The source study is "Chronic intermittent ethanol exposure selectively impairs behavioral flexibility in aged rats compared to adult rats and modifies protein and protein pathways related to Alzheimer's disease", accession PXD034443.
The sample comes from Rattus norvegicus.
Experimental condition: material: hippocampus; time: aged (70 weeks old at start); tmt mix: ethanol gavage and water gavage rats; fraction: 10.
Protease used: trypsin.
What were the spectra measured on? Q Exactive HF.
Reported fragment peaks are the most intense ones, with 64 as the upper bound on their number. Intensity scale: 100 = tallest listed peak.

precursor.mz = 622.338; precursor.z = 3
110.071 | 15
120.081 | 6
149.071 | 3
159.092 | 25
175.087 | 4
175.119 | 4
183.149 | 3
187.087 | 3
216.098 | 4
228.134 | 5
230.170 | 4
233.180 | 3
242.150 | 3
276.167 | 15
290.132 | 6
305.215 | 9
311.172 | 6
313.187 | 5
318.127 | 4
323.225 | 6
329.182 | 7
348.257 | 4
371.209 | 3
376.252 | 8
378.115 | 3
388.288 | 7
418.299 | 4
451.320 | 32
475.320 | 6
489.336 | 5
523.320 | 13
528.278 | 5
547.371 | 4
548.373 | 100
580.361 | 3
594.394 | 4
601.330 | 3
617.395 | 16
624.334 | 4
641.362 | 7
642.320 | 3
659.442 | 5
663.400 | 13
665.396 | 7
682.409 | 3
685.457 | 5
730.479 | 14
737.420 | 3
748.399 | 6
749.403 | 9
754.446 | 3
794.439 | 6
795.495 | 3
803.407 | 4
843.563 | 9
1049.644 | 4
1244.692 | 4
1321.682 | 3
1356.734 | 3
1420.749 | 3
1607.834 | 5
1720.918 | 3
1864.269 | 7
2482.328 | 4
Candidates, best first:
* INTLQAIWMMDPK[TMTpro] (confidence 0.99)
Modifications: a TMTpro tag on K13
Formula: C78[13C]7H138N18[15N]2O22S2
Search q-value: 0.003
Taxon: Rattus norvegicus
Order taken from the database: I1-N2, L4-A6, W8-M9
Fragment annotation: 159.092: imm. W, 216.098: NT internal, 228.134: b2, 242.150: LQ internal, 290.132: WM-CO internal, 305.215: whole tag, 311.172: b3-H2O, 313.187: LQA internal, 318.127: WM internal, 329.182: b3, 371.209: AIW internal, 378.115: MMD internal, 451.320: y1, 548.373: y2, 624.334: b6-NH3, 641.362: b6, 663.400: y3, 737.420: b7-NH3, 754.446: b7, 794.439: y4